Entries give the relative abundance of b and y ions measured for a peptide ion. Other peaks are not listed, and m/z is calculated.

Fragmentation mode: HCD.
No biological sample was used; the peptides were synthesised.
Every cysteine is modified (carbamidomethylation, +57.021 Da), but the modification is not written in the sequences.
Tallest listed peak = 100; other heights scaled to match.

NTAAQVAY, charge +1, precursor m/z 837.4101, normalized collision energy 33
[
182.081:8 = y1;
216.098:100 = b2;
253.118:9 = y2;
287.135:61 = b3;
358.172:69 = b4;
480.245:2 = y4;
486.231:32 = b5;
585.299:18 = b6;
656.336:2 = b7
]

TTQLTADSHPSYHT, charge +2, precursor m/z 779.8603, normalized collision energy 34
[
203.103:19 = b2;
257.124:36 = y2;
331.161:34 = b3;
414.685:1 = y7++;
420.188:7 = y3;
444.245:14 = b4;
472.199:2 = y8++;
507.220:8 = y4;
507.717:2 = y9++;
545.293:3 = b5;
558.241:5 = y10++;
604.273:100 = y5;
614.783:3 = y11++;
616.330:1 = b6;
678.813:1 = y12++;
720.331:2 = b13++;
731.357:1 = b7;
741.331:9 = y6;
828.363:19 = y7;
943.390:13 = y8;
955.448:3 = b9;
1014.428:22 = y9;
1115.475:41 = y10;
1228.559:18 = y11;
1302.596:2 = b12;
1356.618:3 = y12
]

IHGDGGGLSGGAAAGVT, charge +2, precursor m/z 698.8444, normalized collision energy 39
[
110.071:24 = immonium H;
120.066:30 = y1;
219.134:22 = y2;
251.150:68 = b2;
308.172:22 = b3;
354.177:12 = b8++;
397.693:22 = b9++;
423.199:19 = b4;
426.204:26 = b10++;
454.715:100 = b11++;
480.220:8 = b5;
490.233:43 = b12++;
525.752:12 = b13++;
537.242:14 = b6;
561.270:2 = b14++;
594.263:61 = b7;
603.310:7 = y8;
690.342:2 = y9;
707.347:67 = b8;
794.379:17 = b9;
851.401:9 = b10;
908.422:94 = b11;
979.459:61 = b12;
1050.496:22 = b13;
1121.533:8 = b14;
1178.555:24 = b15
]

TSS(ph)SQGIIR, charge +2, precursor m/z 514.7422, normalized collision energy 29
[
175.119:24 = y1;
189.087:32 = b2;
288.203:23 = y2;
293.687:5 = y5++;
401.287:8 = y3;
458.309:100 = y4;
586.367:30 = y5;
673.399:48 = y6;
840.398:36 = y7;
927.430:3 = y8
]

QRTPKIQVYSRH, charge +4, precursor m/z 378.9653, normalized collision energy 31
[
156.077:24 = y1;
193.611:2 = b3++;
200.109:3 = y3++;
242.154:9 = b6+++;
281.640:15 = y4++;
285.167:8 = b2;
306.185:4 = b5++;
312.178:7 = y2;
331.174:4 = y5++;
362.727:24 = b6++;
376.549:3 = y9+++;
386.215:17 = b3;
399.210:100 = y3;
426.756:19 = b7++;
453.261:6 = b11+++;
476.290:12 = b8++;
483.267:15 = b4;
515.793:3 = y8++;
562.273:83 = y4;
611.362:21 = b5;
661.342:14 = y5;
724.446:4 = b6;
789.400:5 = y6
]

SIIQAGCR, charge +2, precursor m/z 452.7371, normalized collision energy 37
[
175.119:26 = y1;
201.123:53 = b2;
314.207:3 = b3;
335.150:4 = y2;
392.171:32 = y3;
463.208:94 = y4;
513.303:1 = b5;
591.267:89 = y5;
704.351:100 = y6
]

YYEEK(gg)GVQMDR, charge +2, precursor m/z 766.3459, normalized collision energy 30
[
175.119:19 = y1;
290.146:10 = y2;
327.134:31 = b2;
421.186:22 = y3;
456.177:13 = b3;
474.240:9 = y7++;
538.761:4 = y8++;
549.245:38 = y4;
585.219:4 = b4;
603.283:9 = y9++;
648.313:11 = y5;
684.814:18 = y10++;
705.335:100 = y6;
827.357:10 = b5;
947.473:39 = y7;
983.447:5 = b7;
1076.515:40 = y8;
1205.558:51 = y9;
1368.621:4 = y10
]

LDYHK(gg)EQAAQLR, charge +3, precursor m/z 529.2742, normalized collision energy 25
[
175.119:6 = y1;
229.118:22 = b2;
244.153:2 = y4++;
279.672:2 = y5++;
288.203:7 = y2;
343.701:8 = y6++;
386.193:3 = b5++;
392.182:2 = b3;
408.222:1 = y7++;
416.262:29 = y3;
450.714:24 = b6++;
487.299:68 = y4;
514.743:47 = b7++;
550.262:34 = b8++;
558.336:80 = y5;
585.781:13 = b9++;
597.821:21 = y9++;
649.810:4 = b10++;
679.352:76 = y10++;
686.394:29 = y6;
706.352:1 = b11++;
736.866:100 = y11++;
771.378:4 = b5;
815.437:6 = y7;
900.421:10 = b6;
1028.480:2 = b7;
1057.575:3 = y8;
1099.517:1 = b8
]

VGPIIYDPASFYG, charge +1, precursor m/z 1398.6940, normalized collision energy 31
[
239.103:22 = y2;
254.150:27 = b3;
367.234:64 = b4;
386.171:5 = y3;
473.203:5 = y4;
480.318:50 = b5;
641.293:100 = y6;
643.381:29 = b6;
756.320:10 = y7;
758.408:45 = b7;
919.383:3 = y8;
926.498:11 = b9;
1013.530:7 = b10;
1160.599:4 = b11;
1242.604:3 = y11
]

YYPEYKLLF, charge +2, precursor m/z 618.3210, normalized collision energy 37
[
166.086:94 = y1;
279.170:38 = y2;
327.134:26 = b2;
392.254:5 = y3;
455.258:100 = y7++;
520.349:46 = y4;
553.229:3 = b4;
683.413:37 = y5;
716.293:1 = b5;
812.455:20 = y6;
909.508:21 = y7;
957.472:3 = b7
]